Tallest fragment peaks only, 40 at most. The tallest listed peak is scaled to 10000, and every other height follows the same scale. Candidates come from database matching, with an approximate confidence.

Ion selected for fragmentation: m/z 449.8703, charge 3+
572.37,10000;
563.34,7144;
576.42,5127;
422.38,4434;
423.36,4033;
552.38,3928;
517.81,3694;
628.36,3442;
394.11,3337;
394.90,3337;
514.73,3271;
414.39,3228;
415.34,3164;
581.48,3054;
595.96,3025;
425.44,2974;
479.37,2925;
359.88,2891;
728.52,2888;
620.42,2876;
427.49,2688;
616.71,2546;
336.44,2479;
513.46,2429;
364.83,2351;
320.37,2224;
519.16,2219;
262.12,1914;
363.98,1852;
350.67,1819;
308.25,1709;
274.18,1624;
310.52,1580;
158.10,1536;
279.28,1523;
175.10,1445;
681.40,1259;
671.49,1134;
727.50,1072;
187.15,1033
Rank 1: DADANAGLTSC[Carbamidomethyl]PR (probable, 90%)
PTMs: carbamidomethylation on C11; Formula: C52H86N18O22S; Monoisotopic mass: 1346.5885 Da; Precursor error: +0.4 ppm; Share of listed intensity explained: 20%; Backbone bonds with an ion: 6 of 12; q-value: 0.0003; From protein: SH3 and PX domain-containing protein 2A (SH3PXD2A, Q5TCZ1); Protein positions: 739-751; Taxon: Homo sapiens; Precursor neutral mass: 1346.589 Da; Order not shown by the fragments: D3-G7, S10-P12
Fragment assignments: 158.10 -> y1-NH3 | 175.10 -> y1 | 187.15 -> b2 | 274.18 -> a3 | 308.25 -> b7(2+) | 364.83 -> b8(2+) | 519.16 -> y4 | 581.48 -> y11(2+) | 616.71 -> y12(2+) | 620.42 -> y5 | 728.52 -> b8

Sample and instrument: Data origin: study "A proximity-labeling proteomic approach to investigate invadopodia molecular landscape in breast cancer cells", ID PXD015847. Source species: Homo sapiens. Sample conditions: strain: MDA-MB-231; material: cells; extract: avidin pulldown of biotinylated proteins. Enzyme: trypsin. For these measurements the instrument was LTQ Orbitrap Velos. The fragment scans are low resolution (about ±0.5 m/z).